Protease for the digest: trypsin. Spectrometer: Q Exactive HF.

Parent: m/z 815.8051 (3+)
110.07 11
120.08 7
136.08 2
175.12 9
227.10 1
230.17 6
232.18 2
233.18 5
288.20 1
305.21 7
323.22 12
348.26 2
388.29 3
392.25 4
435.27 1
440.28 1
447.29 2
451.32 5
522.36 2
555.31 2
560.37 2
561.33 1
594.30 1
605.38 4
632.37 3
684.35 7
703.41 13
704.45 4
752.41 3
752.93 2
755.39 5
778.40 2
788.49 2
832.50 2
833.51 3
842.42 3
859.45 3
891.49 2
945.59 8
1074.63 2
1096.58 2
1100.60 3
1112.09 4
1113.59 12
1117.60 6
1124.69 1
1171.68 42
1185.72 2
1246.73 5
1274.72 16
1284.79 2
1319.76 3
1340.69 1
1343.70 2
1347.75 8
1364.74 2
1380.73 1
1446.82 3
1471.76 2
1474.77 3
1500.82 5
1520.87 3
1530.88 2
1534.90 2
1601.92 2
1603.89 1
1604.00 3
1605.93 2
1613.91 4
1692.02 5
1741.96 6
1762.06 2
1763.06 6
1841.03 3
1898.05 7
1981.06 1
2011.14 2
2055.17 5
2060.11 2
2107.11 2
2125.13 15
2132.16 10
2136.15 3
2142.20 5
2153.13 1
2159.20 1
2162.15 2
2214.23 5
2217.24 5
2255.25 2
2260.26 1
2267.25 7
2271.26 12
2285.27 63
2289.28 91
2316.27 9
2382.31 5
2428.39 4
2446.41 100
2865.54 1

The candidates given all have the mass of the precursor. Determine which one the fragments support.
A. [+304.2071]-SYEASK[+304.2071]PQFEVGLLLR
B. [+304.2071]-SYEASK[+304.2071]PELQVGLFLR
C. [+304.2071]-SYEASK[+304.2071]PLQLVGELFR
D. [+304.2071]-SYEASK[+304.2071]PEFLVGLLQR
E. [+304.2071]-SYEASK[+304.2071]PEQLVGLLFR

Option B.

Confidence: 0.99
Annotated peaks: imm(F) (120.08), imm(Y) (136.08), y1 (175.12), y2 (288.20), whole tag (305.21), b1 (392.25), y3 (435.27), b2 (555.31), y5 (605.38), b3 (684.35), y6 (704.45), b4 (755.39), y7 (832.50), b5 (842.42), y8 (945.59), y9 (1074.63), y10 (1171.68), a6 (1246.73), b6 (1274.72), b8 (1500.82), y11 (1604.00), b9 (1613.91), b10 (1741.96), y13 (1762.06), b11 (1841.03), b12 (1898.05), b13 (2011.14)